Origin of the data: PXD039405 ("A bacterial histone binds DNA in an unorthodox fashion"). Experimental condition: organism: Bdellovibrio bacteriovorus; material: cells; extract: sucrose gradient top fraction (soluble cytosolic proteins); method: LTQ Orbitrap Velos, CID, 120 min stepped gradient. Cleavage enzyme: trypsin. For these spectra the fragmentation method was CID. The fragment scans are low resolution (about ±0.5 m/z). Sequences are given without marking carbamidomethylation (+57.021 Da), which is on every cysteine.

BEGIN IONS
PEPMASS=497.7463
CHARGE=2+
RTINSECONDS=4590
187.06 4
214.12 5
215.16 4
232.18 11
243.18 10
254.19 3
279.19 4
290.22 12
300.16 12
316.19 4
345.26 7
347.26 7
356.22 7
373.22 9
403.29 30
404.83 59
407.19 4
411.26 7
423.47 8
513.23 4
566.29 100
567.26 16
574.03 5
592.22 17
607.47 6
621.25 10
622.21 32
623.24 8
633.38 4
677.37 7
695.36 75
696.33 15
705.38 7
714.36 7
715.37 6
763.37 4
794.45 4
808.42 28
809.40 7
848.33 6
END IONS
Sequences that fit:
1) ADIEYLDR (confidence 99%)
Formula: C43H67N11O16
Monoisotopic mass: 993.4767 Da
Cleavages seen: 5 of 7
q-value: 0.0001
Interpreted peaks: 187.06 is b2 | 290.22 is y2 | 300.16 is b3 | 403.29 is y3 | 404.83 is y6^2+ | 411.26 is b4-H2O | 566.29 is y4 | 567.26 is y4 M+1 | 592.22 is b5 | 695.36 is y5 | 696.33 is y5 M+1 | 705.38 is b6 | 808.42 is y6 | 809.40 is y6 M+1